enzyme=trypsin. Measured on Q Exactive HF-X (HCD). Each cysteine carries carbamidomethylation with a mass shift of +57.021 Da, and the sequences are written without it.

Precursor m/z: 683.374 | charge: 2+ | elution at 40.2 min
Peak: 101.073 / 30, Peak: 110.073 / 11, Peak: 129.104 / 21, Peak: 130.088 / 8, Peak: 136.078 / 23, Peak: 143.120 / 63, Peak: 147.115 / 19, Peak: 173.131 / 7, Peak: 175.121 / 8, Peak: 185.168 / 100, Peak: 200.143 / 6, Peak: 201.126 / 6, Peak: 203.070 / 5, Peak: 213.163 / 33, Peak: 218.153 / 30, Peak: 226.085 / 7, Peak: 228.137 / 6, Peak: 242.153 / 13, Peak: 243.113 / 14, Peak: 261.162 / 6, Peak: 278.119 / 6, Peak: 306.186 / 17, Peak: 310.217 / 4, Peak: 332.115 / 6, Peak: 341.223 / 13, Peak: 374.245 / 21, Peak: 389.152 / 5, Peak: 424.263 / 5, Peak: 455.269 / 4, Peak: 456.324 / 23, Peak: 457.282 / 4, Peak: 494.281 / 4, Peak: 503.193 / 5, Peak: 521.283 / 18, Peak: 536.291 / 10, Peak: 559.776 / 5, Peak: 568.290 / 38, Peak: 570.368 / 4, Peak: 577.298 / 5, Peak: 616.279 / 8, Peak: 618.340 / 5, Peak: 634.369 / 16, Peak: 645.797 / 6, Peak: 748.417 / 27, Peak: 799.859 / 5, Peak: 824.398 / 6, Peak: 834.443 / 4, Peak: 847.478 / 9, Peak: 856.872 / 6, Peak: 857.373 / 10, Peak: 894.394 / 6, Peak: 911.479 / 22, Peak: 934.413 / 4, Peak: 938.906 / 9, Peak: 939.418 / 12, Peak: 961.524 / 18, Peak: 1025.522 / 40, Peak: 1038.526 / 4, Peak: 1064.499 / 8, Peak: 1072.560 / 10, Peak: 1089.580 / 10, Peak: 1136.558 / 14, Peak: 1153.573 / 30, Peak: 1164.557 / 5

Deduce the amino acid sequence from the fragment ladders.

Since the precursor at m/z 683.374 has charge 2+, its neutral mass is 1364.733 Da.

The y ladder begins at 19.018 (water plus a proton) and is read from the C-terminus:
y1 147.115: +128.097 = K
y2 218.153: +71.038 = A
y 374.245: +156.092 = a gap (could be R, or G + V, in either order)
y 521.283: +147.038 = M(+15.99)
y 634.369: +113.086 = L/I
y 748.417: +114.048 = N
y 911.479: +163.062 = Y
y 1025.522: +114.043 = N
The last y ion falls 340.22 short of MH+, which corresponds to an open gap

b ions in order from the N-terminus, measured from a proton (1.007):
b2 213.163: +212.156 = a gap (could be L/I + V, in either order)
b3 341.223: +128.060 = Q
b4 455.269: +114.046 = N
b5 618.340: +163.071 = Y

From these steps alone: {212.156}QNYNLM(+15.99){156.092}AK. I and L are not distinguished.

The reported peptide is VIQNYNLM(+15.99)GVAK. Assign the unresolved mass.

Gap 212.156 -> VI (212.152)
Gap 156.092 -> GV (156.090)
The peptide's calculated mass is 1364.712 Da.

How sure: 99%
Assignments: 101.073 -> imm(Q), 129.104 -> y1-H2O, 130.088 -> y1-NH3, 136.078 -> imm(Y), 147.115 -> y1, 185.168 -> a2, 200.143 -> y2-H2O, 201.126 -> y2-NH3, 213.163 -> b2, 218.153 -> y2, 228.137 -> int. NL, 242.153 -> int. IQ, 243.113 -> int. QN, 278.119 -> int. NY, 341.223 -> b3, 374.245 -> y4, 455.269 -> b4, 457.282 -> y5-CH4SO, 521.283 -> y5, 570.368 -> y6-CH4SO, 577.298 -> y10²⁺, 618.340 -> b5, 634.369 -> y6, 748.417 -> y7, 847.478 -> y8-CH4SO, 911.479 -> y8, 961.524 -> y9-CH4SO, 1025.522 -> y9, 1089.580 -> y10-CH4SO, 1136.558 -> y10-NH3